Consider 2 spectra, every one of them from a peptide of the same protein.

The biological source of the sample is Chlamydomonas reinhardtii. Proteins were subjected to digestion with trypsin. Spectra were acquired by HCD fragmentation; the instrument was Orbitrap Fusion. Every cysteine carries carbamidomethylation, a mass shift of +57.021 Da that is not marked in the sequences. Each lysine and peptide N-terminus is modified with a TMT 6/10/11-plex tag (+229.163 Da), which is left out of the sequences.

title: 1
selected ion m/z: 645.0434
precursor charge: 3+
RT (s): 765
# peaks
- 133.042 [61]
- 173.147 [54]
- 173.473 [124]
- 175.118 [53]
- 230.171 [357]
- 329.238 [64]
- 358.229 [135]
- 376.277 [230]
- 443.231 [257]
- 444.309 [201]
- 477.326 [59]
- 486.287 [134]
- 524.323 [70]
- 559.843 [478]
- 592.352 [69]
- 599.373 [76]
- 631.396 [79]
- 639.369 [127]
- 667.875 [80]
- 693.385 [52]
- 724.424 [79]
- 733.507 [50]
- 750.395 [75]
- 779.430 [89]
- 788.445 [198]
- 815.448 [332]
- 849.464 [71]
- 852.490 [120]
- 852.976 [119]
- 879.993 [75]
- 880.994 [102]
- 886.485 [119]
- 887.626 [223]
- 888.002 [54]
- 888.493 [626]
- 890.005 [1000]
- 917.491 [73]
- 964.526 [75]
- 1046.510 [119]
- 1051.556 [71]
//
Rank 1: QQITDACPGKK
Estimated confidence: very strong, 99%
Assigned peaks:
133.04: immonium C(cam)
230.17: whole tag
358.23: b1
376.28: y1
444.31: y4++
486.29: b2
524.32: y5++
559.84: y6++
599.37: b3
639.37: precursor-NH3+++
667.88: y8++
724.42: y9++
779.43: b10++
788.45: y10++
815.45: b5
886.49: b6
1046.51: b7

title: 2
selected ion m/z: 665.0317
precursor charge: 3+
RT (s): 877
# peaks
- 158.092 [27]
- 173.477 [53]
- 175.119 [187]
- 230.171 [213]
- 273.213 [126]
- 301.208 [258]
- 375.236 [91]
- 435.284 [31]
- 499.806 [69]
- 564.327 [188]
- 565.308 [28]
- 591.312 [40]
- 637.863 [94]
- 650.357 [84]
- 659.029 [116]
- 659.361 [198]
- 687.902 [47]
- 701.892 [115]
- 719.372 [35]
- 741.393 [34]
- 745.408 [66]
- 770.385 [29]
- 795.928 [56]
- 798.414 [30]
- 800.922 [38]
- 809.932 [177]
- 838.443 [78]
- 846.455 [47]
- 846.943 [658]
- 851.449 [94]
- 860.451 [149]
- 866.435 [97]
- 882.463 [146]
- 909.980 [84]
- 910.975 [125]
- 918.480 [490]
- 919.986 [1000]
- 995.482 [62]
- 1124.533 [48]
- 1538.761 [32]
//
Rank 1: APNKEEFQSETVR
Estimated confidence: very strong, 99%
Assigned peaks:
158.09: y1-NH3
175.12: y1
230.17: whole tag
273.21: a1
301.21: b1
375.24: y3
435.28: b4++
499.81: b5++
564.33: b6++
591.31: y5
637.86: b7++
659.03: precursor-H2O+++
659.36: precursor-NH3+++
701.89: b8++
719.37: y6
741.39: y10++
745.41: b9++
798.41: y11++
800.92: b10-H2O++
809.93: b10++
846.94: y12++
851.45: b11-H2O++
860.45: b11++
866.44: y7
909.98: b12++
995.48: y8
1124.53: y9

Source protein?
Asparagine synthetase [glutamine-hydrolyzing] (CHLRE_01g004300v5, A8JG07).

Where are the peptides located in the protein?
QQITDACPGKK (86-96), APNKEEFQSETVR (365-377).

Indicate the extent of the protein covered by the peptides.
Residue count: 24 covered of 578 total (4%).